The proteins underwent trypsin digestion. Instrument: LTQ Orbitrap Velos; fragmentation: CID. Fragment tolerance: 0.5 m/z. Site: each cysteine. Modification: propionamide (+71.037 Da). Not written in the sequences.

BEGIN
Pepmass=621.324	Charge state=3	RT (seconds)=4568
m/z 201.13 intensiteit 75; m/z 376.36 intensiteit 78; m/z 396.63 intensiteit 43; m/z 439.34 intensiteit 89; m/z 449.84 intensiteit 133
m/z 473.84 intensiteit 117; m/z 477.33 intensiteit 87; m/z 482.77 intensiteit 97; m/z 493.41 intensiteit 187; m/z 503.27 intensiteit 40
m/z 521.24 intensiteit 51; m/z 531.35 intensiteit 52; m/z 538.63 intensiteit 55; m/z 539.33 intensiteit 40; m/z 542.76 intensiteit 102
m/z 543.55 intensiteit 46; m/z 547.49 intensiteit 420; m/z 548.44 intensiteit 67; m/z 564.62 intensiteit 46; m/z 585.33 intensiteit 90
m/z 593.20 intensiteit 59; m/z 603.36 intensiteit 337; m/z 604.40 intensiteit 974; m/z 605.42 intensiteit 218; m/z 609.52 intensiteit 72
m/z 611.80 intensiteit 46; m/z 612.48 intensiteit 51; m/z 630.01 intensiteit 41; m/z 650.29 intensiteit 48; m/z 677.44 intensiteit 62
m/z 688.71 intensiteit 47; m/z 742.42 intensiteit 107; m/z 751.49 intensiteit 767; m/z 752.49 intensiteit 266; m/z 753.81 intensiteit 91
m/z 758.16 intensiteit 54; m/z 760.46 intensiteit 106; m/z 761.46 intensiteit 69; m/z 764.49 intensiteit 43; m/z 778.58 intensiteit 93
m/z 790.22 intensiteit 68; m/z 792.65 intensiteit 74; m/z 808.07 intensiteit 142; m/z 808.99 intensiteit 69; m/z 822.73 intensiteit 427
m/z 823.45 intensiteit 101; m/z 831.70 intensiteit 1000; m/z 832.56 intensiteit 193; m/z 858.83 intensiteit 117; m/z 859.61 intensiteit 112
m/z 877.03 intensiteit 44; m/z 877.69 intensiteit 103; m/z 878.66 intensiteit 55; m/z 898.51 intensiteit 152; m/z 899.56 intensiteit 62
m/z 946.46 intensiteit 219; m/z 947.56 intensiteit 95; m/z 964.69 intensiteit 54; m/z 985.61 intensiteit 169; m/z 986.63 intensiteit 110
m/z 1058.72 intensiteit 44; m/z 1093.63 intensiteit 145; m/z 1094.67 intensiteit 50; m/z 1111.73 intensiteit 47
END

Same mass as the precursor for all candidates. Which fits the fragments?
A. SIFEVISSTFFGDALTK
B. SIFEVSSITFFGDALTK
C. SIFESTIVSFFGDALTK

Result: C, SIFESTIVSFFGDALTK. Number of matched b and y ions: 13 for A, 12 for B and 19 for C.

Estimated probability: 99%
Assigned peaks:
547.49  y(5)
604.40  y(6)
751.49  y(7)
376.36  y(7)++
898.51  y(8)
449.84  y(8)++
985.61  y(9)
493.41  y(9)++
542.76  y(10)++
758.16  y(14)++
831.70  y(15)++
201.13  b(2)
477.33  b(4)
778.58  b(7)
877.69  b(8)
439.34  b(8)++
964.69  b(9)
482.77  b(9)++
1111.73  b(10)
630.01  b(11)++
808.07  b(15)++
858.83  b(16)++
822.73  y(15)-H2O++
760.46  b(7)-H2O
473.84  b(9)-H2O++
1093.63  b(10)-H2O
742.42  b(14)-H2O++
548.44  y(5) isotope
605.42  y(6) isotope
752.49  y(7) isotope
878.66  b(8) isotope
899.56  y(8) isotope
986.63  y(9) isotope
1094.67  b(10)-H2O isotope